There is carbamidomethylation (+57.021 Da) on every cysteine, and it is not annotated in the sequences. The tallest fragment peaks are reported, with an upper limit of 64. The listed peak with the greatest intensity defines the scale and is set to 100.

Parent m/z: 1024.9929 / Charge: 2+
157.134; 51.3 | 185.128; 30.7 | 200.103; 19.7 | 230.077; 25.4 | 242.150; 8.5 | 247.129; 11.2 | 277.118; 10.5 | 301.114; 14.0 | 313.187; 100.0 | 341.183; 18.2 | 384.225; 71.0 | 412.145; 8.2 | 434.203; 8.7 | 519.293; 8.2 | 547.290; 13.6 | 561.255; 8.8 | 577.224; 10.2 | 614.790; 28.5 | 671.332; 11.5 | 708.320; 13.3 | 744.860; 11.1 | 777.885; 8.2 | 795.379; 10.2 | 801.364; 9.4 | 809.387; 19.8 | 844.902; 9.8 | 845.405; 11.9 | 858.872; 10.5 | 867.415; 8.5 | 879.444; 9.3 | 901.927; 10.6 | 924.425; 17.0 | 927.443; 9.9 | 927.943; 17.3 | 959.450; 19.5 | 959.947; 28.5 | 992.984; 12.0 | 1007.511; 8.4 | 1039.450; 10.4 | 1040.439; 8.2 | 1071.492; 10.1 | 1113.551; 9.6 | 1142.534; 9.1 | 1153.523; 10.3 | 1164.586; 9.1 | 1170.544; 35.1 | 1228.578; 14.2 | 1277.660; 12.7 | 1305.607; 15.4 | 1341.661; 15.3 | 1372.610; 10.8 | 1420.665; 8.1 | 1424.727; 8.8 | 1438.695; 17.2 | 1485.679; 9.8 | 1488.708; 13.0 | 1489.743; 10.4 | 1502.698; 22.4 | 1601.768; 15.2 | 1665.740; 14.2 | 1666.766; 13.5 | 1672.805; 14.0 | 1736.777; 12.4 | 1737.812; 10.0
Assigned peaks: 247.129 = y2; 561.255 = y5; 708.320 = y6; 1170.544 = y10; 1502.698 = y13; 1665.740 = y14; 1736.777 = y15; 185.128 = b2; 313.187 = b3; 384.225 = b4; 547.290 = b5; 879.444 = b8; 1113.551 = b10; 1228.578 = b11; 614.790 = b11++; 1341.661 = b12; 671.332 = b12++; 1488.708 = b13; 744.860 = b13++; 809.387 = b14++; 844.902 = b15++; 901.927 = b16++; 959.450 = b17++; 1153.523 = y10-NH3; 1438.695 = y13-CH4SO; 1485.679 = y13-NH3; 1601.768 = y14-CH4SO; 1672.805 = y15-CH4SO; 924.425 = y16-NH3++; 1164.586 = b11-CH4SO; 1277.660 = b12-CH4SO; 1424.727 = b13-CH4SO; 157.134 = a2; 519.293 = a5; 200.103 = int. QA; 230.077 = int. ND; 242.150 = int. IQ; 277.118 = int. FE; 301.114 = int. AND; 845.405 = b15++ isotope; 959.947 = b17++ isotope
Top hit: AIQAYGM[+15.9949]KPHDIFEANDL (very high)
Mods: oxidation on M7 | Chemical formula: C91H137N23O29S | Monoisotopic mass: 2047.9673 Da | Mass error: +1.9 ppm | Matched intensity: 76% | Cleavages seen: 13 of 17 | Source protein: Calponin-3 (CNN3, Q15417) | Residues: 92-109 | Taxon: Homo sapiens | Observed mass: 2047.971 Da | Specificity: one end was not made by the enzyme | Order taken from the database: A1-I2, G6-K8, P9-H10

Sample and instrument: The sample is from Homo sapiens. Recorded for this sample: material: cells; extract: anti-Flag immunoprecipitation. Digestion was done with trypsin. Instrument: Q Exactive HF; fragmentation: HCD.